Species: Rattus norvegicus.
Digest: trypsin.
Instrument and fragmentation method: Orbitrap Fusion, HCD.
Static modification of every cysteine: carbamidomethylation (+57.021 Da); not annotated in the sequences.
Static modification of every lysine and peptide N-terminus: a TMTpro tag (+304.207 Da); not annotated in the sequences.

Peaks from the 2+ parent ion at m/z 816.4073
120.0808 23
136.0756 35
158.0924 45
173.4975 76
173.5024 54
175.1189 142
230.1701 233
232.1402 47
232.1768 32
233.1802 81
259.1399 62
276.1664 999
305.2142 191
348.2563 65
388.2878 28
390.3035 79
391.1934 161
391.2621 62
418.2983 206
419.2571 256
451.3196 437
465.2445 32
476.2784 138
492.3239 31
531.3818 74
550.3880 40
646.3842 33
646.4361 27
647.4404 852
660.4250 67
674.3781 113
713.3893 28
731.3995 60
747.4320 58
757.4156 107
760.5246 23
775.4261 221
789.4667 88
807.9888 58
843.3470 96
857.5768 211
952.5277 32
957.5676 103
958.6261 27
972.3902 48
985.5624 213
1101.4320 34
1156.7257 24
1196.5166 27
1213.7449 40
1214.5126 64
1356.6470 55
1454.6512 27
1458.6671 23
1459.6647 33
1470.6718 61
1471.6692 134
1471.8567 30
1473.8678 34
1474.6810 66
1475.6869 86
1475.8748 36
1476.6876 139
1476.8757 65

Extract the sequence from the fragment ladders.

Charge 2+ and m/z 816.4073 put the neutral mass of the precursor at 1630.800 Da.

For the y series, read from the C-terminus and start from water plus a proton (19.018):
y1 175.1189: +156.1011 = R
y2 276.1664: +101.0475 = T
y3 391.1934: +115.0270 = D
y(n) 843.3470: +452.1536 = an unresolved gap
y(n) 972.3902: +129.0432 = E
y(n) 1101.4320: +129.0418 = E
y(n) 1214.5126: +113.0806 = L/I
Between the last y ion and the whole peptide (MH+): 417.29 = L/I with the terminal +304.21

In the b series, reading runs from the N-terminus and begins at a proton (1.007):
b1 418.2983: +417.2910 = L/I with the terminal +304.21
b2 531.3818: +113.0835 = L/I
b3 660.4250: +129.0432 = E
b4 789.4667: +129.0417 = E
b5 952.5277: +163.0610 = Y
b(n) 1356.6470: +404.1193 = an unresolved gap
Spacing between the final b ion and MH+ minus water: 257.15 = possibly R + T (order not shown)

From b 952.5277, y 391.1934 and the neutral mass: 289.09 = an unresolved gap

Putting the steps together: LLEEY<gap 289.09>DTR. This is not a full sequence. Mass does not tell L from I, so L stands for either.

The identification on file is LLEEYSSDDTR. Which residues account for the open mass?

289.09 = SSD (calculated 289.091)
Calculated mass 1630.801 Da; observed 1630.800 Da.

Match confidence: 0.99
Identified fragments: 136.0756 is immonium Y, 158.0924 is y1-NH3, 175.1189 is y1, 259.1399 is y2-NH3, 276.1664 is y2, 305.2142 is whole tag, 390.3035 is a1, 391.1934 is y3, 418.2983 is b1, 531.3818 is b2, 660.4250 is b3, 789.4667 is b4, 843.3470 is y7, 952.5277 is b5, 972.3902 is y8, 1101.4320 is y9, 1214.5126 is y10, 1356.6470 is b9